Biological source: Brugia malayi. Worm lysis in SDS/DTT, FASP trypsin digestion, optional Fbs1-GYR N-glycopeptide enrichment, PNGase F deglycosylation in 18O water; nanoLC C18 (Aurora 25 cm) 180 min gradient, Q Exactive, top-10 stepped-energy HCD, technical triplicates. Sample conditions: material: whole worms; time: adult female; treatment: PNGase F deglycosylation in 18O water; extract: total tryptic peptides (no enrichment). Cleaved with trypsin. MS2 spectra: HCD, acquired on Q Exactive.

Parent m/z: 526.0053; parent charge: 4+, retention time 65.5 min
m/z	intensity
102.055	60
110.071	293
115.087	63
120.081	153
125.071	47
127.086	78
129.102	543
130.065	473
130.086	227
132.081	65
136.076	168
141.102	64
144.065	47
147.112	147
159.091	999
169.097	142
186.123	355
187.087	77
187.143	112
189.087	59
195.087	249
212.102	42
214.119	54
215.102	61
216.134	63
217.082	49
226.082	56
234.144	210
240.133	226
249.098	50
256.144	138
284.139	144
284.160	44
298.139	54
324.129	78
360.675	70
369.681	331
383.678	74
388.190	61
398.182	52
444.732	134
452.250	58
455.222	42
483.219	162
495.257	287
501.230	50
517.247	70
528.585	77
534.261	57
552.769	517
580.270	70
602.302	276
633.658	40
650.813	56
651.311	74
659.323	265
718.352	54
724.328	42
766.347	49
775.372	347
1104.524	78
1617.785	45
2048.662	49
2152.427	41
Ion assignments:
- 147.11: y1
- 234.14: y2
- 452.25: y4
- 718.35: y6
- 775.37: y7
- 388.19: y7^2+
- 444.73: y8^2+
- 495.26: y9^2+
- 1104.52: y10
- 552.77: y10^2+
- 602.30: y11^2+
- 659.32: y12^2+
- 534.26: y14^3+
- 501.23: b4
- 129.10: y1-H2O
- 130.09: y1-NH3
- 216.13: y2-H2O
- 650.81: y12-NH3^2+
- 240.13: b2-H2O
- 483.22: b4-H2O
- 580.27: b5-H2O
- 766.35: b6-H2O
- 383.68: b6-H2O^2+
- 102.06: a1
- 186.12: int. NV-CO
- 189.09: int. DT-CO
- 195.09: int. GH
- 214.12: int. NV
- 215.10: int. VD
- 217.08: int. DT
- 256.14: int. PW-CO
- 284.14: int. PW
- 324.13: int. GHE
- 398.18: int. PWN
- 110.07: immonium H
- 120.08: immonium F
- 159.09: immonium W
- 651.31: y12-NH3^2+ M+1
Sequence: EKNEPWNVDTIGHEAFSK (0.99)
Theoretical neutral mass: 2099.9912 Da
Precursor error: +0.4 ppm
Explained intensity: 74%
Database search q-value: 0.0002
Observed mass: 2099.992 Da
Order not fixed by the main ion series: E1-E4, P5-W6, H13-E14, A15-F16